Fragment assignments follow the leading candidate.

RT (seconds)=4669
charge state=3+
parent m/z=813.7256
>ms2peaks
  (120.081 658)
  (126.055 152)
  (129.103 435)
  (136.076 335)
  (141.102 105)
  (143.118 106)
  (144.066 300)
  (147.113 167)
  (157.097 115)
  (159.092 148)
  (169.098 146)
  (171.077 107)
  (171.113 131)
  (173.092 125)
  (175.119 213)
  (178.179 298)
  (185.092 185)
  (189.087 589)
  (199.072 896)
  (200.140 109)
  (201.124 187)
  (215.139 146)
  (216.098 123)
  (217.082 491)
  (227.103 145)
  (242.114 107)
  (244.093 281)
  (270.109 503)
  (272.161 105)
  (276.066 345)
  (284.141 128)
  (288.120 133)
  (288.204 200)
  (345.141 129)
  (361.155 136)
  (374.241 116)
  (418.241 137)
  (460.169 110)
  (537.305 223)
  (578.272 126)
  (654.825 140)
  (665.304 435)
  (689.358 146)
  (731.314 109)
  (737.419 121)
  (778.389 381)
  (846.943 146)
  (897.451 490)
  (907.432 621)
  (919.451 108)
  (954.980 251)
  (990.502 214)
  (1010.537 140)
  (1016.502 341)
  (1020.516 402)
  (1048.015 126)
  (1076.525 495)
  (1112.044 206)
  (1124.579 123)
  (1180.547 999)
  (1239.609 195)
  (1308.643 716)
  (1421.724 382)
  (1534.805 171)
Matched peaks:
- 173.092: int(TA)
- 175.119: y(1)
- 189.087: a(2)
- 199.072: b(2)-H2O
- 201.124: int(LS)
- 217.082: b(2)
- 244.093: int(AGD)
- 270.109: b(3)-H2O
- 272.161: int(SAL)
- 288.120: b(3)
- 345.141: b(4)
- 361.155: int(LSC(+57.02))
- 418.241: y(4)
- 460.169: b(5)
- 578.272: y(5)
- 654.825: y(11)^2
- 665.304: y(6)
- 778.389: y(7)
- 846.943: y(15)^2
- 907.432: y(8)
- 954.980: y(17)^2
- 990.502: y(18)^2
- 1020.516: y(9)
- 1048.015: y(19)^2
- 1076.525: y(20)^2
- 1112.044: y(21)^2
- 1180.547: y(10)
- 1308.643: y(11)
- 1421.724: y(12)
- 1534.805: y(13)
Ranked matches:
1. DTAGDASESALLKC(+57.02)IELSC(+57.02)GSVR, high
Modifications: carbamidomethylation on C14 and carbamidomethylation on C19

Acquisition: Sample conditions: organism: Mus musculus; material: brain; treatment: sialidase. The proteins had been digested by trypsin. These are HCD spectra acquired on Orbitrap Fusion Lumos.